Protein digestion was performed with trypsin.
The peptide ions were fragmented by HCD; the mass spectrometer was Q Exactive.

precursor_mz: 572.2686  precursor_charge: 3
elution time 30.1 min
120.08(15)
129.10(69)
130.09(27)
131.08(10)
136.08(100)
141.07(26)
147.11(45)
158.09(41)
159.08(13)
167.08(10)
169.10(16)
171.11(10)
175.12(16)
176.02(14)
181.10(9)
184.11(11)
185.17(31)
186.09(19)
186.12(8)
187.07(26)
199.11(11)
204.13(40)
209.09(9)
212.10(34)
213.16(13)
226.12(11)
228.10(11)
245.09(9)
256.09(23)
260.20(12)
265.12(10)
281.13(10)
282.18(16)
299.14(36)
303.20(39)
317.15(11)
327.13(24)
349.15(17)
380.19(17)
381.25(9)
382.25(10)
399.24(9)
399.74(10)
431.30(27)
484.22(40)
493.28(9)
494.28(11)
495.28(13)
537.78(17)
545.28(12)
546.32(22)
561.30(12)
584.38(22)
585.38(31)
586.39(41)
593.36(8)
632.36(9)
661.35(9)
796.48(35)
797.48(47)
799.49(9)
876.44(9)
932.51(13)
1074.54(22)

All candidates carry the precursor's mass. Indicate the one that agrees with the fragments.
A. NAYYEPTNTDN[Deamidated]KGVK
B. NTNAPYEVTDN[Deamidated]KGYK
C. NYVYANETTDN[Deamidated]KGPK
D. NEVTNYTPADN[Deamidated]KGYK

Answer: A

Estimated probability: 0.98
Explained peaks:
- y1-H2O, 129.10
- y1-NH3, 130.09
- Y immonium, 136.08
- y1, 147.11
- a2, 158.09
- b2, 186.09
- y3, 303.20
- int TNT, 317.15
- b3, 349.15
- y4, 431.30
- y10 2+, 537.78
- y5, 546.32
- y6, 661.35
- y8, 876.44
- y10, 1074.54